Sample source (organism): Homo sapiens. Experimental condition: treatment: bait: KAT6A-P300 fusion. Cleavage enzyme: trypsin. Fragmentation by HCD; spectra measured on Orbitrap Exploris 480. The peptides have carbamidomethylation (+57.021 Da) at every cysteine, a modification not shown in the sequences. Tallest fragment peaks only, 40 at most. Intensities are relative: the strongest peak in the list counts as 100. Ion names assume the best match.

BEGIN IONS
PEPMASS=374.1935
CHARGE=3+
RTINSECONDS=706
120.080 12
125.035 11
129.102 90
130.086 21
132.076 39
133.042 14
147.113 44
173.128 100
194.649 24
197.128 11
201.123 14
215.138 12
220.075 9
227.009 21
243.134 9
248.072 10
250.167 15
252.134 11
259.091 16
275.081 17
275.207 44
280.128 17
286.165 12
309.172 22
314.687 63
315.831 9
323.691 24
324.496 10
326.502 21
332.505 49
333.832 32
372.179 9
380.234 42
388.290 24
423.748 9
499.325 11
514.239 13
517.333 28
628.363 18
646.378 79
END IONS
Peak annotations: y1 +K at 147.113, y2 +K at 275.207, y3 +I at 388.290, y3^2+ at 194.649, y4 +E at 517.333, y5 +E at 646.378, y5^2+ at 323.691, y6^2+ +I at 380.234, y7^2+ +S at 423.748, b2 +NC at 275.081, y1-H2O at 129.102, y1-NH3 at 130.086, y4-H2O at 499.325, y4-H2O^2+ at 250.167, y5-H2O at 628.363, y5-H2O^2+ at 314.687, internal SI-CO at 173.128, internal SI at 201.123, internal IE-CO at 215.138, internal IE at 243.134, internal EE at 259.091, internal IEE at 372.179, Imm-C(cam) at 133.042
Interpretation: NCSIEEIKK (confidence 99%)
Mods: only the fixed ones | Molecular formula: C46H81N13O17S | Theoretical neutral mass: 1119.5594 Da | Intensity explained: 70% | From protein: Caspase activity and apoptosis inhibitor 1 (CAAP1, Q9H8G2)